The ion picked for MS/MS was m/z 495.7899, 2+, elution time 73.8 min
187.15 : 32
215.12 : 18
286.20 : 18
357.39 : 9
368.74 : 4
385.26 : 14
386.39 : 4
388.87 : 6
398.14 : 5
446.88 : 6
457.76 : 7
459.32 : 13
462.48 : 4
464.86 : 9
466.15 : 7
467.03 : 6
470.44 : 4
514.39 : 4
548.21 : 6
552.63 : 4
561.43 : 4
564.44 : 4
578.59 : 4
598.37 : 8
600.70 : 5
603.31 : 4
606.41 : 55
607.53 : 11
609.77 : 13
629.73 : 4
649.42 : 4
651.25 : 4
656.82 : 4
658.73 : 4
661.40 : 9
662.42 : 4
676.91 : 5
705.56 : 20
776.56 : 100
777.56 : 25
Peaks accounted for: y4+ = 459.32, y5+ +F = 606.41, y6+ +V = 705.56, y7+ +A = 776.56, y7++ = 388.87, b2+ +TI = 215.12, b3+ +A = 286.20, b4+ +V = 385.26, b5-H2O+ = 514.39, a2+ = 187.15, b4+ iso1 = 386.39, y5+ iso1 = 607.53, y7+ iso1 = 777.56
Peptide call: TIAVFNAVR
Est. probability: 0.99
Other possibilities: none close
Precursor error: -0.6 ppm
Share of listed intensity explained: 68%
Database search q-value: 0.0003
Species: Haloferax volcanii
Precursor neutral mass: 989.565 Da

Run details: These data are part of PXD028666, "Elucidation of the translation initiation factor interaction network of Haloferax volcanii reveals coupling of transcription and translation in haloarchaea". Organism of origin: Haloferax volcanii. Nickel-chelating Sepharose affinity eluates dialyzed, trypsin digested, C18 desalted; nanoLC on 50 cm C18 column, Orbitrap Velos Pro, data-dependent CID or HCD MS/MS; Proteome Discoverer SEQUEST search. Recorded for this sample: material: cytoplasmic extract, nickel affinity eluate; extract: His6-tag co-affinity isolation, tryptic digest. Enzyme used for proteolysis: trypsin. Fragmentation was carried out by CID, with LTQ Orbitrap Velos as the instrument. Fragment tolerance: 0.5 m/z.